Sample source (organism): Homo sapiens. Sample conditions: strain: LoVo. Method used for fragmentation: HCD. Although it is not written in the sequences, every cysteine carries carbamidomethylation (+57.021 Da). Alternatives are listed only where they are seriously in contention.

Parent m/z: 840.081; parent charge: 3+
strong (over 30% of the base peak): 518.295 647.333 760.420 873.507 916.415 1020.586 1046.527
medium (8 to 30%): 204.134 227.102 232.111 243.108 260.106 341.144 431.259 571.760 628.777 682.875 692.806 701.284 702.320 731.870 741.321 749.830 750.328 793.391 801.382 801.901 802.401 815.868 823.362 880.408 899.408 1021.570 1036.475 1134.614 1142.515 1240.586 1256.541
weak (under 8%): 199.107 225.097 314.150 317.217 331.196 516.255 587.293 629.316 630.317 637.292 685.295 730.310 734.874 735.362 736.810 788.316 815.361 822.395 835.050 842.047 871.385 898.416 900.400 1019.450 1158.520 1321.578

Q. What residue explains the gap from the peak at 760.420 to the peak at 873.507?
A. The gap is 113.087, which matches leucine or isoleucine (L/I), residue mass 113.084.

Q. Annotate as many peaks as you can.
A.
199.107 b2-NH3
204.134 y2
225.097 int(SH)
227.102 int(PE)
243.108 int(NQ)
317.217 y3
341.144 int(PEN)
431.259 y4
516.255 b4
518.295 y5
571.760 b10 2+
587.293 b5
628.777 b11 2+
629.316 y6-H2O
630.317 y6-NH3
647.333 y6
685.295 b6-NH3
692.806 b12 2+
702.320 b6
730.310 int(PENQNF)
741.321 b13-NH3 2+
749.830 b13 2+
750.328 b13 2+ M+1
760.420 y7
793.391 y14-NH3 2+
801.382 b7
801.901 y14 2+
802.401 y14 2+ M+1
823.362 b14 2+
871.385 b15-NH3 2+
873.507 y8
898.416 b8-H2O
916.415 b8
1020.586 y9
1134.614 y10
1142.515 b10
1256.541 b11

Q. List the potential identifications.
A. KSHYADVDPENQNFLLESNLGK - 99%

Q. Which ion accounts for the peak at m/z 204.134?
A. m/z 204.134 represents y2, namely the last 2 residues (GK), charge 1+.

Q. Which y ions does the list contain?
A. y2, y3, y4, y5, y6, y7, y8, y9, y10 and y14.

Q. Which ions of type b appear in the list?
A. b4, b5, b6, b7, b8, b10, b11, b12, b13 and b14.